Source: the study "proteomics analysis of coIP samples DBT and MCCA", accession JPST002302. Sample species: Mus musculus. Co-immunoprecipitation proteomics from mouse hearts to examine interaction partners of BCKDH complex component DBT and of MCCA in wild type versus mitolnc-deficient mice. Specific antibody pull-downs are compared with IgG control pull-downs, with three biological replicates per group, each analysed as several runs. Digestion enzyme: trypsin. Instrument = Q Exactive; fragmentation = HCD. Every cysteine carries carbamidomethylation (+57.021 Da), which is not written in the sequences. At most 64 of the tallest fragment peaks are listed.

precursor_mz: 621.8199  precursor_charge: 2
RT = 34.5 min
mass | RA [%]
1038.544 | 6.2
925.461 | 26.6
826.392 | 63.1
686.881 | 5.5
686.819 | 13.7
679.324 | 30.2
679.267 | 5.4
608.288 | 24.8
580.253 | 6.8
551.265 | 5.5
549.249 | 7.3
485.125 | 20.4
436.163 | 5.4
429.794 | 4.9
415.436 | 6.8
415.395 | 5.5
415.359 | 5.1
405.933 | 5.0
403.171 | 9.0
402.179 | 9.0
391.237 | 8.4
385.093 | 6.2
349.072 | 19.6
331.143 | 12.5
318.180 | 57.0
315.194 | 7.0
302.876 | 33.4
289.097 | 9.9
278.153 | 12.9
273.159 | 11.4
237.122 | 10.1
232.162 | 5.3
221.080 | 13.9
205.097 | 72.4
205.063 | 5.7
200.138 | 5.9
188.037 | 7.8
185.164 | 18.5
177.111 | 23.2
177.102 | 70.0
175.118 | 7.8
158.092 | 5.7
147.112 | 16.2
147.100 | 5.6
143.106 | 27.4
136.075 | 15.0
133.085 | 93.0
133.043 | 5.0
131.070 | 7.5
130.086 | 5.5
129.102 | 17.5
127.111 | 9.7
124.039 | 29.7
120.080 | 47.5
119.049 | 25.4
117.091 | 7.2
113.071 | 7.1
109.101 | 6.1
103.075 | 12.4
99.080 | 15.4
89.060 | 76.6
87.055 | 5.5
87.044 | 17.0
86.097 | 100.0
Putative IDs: {"GFLVFAGCLMK": "99%"}
Calculated monoisotopic mass: 1241.6301 Da; Cleavages seen: 9 of 10; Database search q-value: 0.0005; Protein: D-beta-hydroxybutyrate dehydrogenase, mitochondrial (Bdh1, Q80XN0); Position in protein: 79-89; Organism: Mus musculus; Stretches of unproven order: G1-F2
Fragment ions: y_1 +K 147.112 | y_2 +M 278.153 | y_3 +L 391.237 | y_4 +C 551.265 | y_5 +G 608.288 | y_6 +A 679.324 | y_7 +F 826.392 | y_8 +V 925.461 | y_9 +L 1038.544 | b_2 +GF 205.097 | b_3 +L 318.180 | y_1-H2O 129.102 | y_1-NH3 130.086 | a_2 177.102 | int(AGC) 289.097 | int(GCL) 331.143 | int(AGCL) 402.179 | int(FAGC) 436.163 | Imm-L/I 86.097 | Imm-F 120.080 | Imm-C(cam) 133.043